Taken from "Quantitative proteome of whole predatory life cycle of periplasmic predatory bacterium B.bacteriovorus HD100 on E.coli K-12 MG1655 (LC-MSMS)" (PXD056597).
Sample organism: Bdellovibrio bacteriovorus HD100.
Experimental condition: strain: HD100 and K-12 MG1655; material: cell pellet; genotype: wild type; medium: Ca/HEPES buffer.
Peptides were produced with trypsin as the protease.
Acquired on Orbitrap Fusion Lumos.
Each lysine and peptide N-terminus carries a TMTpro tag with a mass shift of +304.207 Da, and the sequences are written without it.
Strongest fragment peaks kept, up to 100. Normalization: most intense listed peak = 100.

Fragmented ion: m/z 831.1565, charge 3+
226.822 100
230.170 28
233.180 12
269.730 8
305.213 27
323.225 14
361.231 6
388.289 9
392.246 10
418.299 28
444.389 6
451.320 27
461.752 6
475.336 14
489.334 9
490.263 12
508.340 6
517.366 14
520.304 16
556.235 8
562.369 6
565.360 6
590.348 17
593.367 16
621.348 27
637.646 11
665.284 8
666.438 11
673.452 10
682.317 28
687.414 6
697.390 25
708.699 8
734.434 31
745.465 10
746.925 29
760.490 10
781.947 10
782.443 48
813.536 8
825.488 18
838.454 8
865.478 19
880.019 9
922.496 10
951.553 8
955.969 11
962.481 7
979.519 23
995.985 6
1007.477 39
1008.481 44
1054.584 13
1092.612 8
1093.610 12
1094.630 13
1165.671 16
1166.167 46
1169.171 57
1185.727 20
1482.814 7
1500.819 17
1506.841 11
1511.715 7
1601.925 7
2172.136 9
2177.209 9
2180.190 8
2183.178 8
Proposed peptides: {"SGATIMGGLTLGMNKK": "near certain"}
Modifications: only the fixed ones | Error: -0.3 ppm | Source protein: Undecaprenyl-diphosphatase (uppP, P60936) | Organism: Bdellovibrio bacteriovorus | Observed mass: 2490.448 Da | Order not fixed by the main ion series: G2-A3, T10-L11, G12-K15
Peak assignments:
| m/z | ion |
|---|---|
| 451.320 | y1 |
| 1185.727 | y5 |
| 593.367 | y5(2+) |
| 392.246 | b1 |
| 520.304 | b3 |
| 621.348 | b4 |
| 734.434 | b5 |
| 865.478 | b6 |
| 922.496 | b7 |
| 979.519 | b8 |
| 1092.612 | b9 |
| 825.488 | parent-NH3(3+) |
| 305.213 | whole tag |